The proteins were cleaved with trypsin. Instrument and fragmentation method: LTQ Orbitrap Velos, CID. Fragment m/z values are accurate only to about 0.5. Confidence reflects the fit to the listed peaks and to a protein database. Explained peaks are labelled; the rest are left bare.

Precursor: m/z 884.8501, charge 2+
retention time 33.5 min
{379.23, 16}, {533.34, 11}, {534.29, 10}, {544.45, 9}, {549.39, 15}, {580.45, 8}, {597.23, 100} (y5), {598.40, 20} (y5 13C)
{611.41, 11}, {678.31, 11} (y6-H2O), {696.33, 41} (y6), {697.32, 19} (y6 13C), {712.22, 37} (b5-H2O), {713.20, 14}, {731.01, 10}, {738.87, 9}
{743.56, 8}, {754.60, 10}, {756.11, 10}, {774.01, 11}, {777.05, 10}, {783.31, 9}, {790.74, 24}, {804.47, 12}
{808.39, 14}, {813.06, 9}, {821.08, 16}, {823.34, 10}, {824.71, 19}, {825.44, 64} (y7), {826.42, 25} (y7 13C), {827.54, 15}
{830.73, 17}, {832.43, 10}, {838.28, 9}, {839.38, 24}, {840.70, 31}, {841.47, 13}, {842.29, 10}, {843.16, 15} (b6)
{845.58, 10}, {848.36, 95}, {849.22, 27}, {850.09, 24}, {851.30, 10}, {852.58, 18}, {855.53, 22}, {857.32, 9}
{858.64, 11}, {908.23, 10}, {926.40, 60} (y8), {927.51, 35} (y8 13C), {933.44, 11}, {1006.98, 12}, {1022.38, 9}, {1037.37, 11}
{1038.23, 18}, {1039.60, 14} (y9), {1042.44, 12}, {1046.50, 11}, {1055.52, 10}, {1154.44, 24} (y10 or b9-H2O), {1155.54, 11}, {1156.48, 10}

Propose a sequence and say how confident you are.
EQNY[Phospho]DLTEVSESM[Oxidation]K (confident, 99%)